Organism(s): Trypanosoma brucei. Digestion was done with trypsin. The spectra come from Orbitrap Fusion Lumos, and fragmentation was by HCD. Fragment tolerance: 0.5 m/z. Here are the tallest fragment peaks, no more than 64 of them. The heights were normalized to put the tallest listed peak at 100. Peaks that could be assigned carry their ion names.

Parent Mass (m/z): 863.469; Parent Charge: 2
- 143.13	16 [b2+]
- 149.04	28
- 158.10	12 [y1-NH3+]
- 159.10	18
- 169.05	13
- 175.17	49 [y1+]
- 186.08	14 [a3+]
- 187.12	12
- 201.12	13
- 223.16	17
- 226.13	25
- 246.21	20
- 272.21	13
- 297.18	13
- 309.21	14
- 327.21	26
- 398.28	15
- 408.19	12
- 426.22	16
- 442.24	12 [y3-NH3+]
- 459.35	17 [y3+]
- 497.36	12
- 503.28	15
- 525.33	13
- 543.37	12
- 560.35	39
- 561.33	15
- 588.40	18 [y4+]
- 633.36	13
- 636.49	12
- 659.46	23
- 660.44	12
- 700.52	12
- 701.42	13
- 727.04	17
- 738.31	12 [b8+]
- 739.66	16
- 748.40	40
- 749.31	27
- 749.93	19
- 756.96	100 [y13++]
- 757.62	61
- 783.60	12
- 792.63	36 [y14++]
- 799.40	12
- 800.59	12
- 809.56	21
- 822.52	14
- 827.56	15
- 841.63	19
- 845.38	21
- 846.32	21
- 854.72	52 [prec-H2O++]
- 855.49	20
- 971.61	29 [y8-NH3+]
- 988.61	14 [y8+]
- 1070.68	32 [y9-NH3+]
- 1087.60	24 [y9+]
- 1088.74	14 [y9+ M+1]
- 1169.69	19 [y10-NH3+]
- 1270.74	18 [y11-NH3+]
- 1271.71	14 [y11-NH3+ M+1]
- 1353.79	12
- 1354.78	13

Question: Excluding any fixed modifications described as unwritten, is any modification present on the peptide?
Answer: No, none.

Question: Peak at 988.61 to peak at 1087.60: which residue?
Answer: The gap equals 98.99 and corresponds to valine (V), which has a residue mass of 99.07.

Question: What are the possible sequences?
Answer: AAAPQTVVSALEEQRR
Estimated probability: 0.99

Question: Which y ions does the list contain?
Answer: y1, y3, y4, y8, y9, y13 and y14.